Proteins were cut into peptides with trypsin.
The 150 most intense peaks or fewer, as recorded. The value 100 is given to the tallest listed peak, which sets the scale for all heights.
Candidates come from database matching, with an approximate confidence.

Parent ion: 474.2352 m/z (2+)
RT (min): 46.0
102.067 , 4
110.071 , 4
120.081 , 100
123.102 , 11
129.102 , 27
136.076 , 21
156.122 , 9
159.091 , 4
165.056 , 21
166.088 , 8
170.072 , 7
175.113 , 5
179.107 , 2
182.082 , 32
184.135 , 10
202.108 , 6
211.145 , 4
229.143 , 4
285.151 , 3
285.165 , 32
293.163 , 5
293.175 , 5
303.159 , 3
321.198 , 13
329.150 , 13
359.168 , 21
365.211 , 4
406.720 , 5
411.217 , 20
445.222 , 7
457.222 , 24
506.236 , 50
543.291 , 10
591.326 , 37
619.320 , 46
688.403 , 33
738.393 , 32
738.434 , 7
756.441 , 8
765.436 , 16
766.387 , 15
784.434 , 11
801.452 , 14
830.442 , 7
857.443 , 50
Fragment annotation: Imm-F 120.08; Imm-Y 136.08; y1 182.08; y2 329.15; b3 359.17; b4 506.24; a5 591.33; b5 619.32; a6 738.39; b6 766.39
Best hit: RSDFIFY, probability 90%
Modifications: none
Calculated mass: 946.4549 Da
Precursor mass error: +1.0 ppm
Share of listed intensity explained: 48%
Specificity: one end was not made by the enzyme
Stretches of unproven order: R1-D3